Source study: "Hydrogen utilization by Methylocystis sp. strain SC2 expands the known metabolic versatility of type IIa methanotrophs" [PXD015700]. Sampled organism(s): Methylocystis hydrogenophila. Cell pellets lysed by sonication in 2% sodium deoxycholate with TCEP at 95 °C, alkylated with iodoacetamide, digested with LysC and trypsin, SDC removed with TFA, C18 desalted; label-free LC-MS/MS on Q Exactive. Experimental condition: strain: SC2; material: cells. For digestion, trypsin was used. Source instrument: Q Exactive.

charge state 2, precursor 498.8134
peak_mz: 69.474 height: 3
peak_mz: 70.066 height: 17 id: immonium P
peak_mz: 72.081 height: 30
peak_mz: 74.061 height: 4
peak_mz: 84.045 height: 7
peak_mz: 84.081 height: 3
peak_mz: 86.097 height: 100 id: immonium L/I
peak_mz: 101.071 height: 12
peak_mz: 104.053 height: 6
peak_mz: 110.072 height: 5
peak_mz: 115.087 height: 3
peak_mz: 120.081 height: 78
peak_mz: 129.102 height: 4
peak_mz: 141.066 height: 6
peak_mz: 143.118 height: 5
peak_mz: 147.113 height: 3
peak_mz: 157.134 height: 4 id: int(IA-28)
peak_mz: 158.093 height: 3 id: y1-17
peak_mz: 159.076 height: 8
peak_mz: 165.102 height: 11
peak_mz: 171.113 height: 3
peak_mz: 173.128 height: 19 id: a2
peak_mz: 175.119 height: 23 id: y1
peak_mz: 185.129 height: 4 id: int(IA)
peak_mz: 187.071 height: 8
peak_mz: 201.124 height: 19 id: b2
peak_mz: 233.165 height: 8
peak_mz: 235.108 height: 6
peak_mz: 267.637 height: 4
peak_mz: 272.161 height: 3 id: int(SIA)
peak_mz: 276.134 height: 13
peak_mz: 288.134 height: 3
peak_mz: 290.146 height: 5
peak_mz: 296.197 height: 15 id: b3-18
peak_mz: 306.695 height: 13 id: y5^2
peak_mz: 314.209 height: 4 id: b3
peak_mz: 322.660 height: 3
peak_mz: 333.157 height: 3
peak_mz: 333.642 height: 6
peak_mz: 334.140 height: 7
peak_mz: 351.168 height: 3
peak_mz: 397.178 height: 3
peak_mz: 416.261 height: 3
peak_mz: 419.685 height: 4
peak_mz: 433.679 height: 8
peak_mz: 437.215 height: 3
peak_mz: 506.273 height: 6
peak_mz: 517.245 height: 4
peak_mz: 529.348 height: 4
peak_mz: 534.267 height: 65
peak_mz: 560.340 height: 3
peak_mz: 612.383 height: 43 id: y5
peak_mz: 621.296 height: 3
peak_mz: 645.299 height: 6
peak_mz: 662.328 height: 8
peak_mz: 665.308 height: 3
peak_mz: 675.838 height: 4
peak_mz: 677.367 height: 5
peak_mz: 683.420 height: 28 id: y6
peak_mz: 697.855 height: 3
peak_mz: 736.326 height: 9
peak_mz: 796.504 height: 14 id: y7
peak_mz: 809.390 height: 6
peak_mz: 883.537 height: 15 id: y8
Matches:
- LSIAPNLLR, probability 99%
Formula: C45H81N13O12 | Monoisotopic mass: 995.6128 Da | Mass error: -0.5 ppm | Intensity explained: 44% | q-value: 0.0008 | From protein: HlyD family efflux transporter periplasmic adaptor subunit (EHO51_17795, A0A3G8MAT1) | Order taken from the database: P5-L8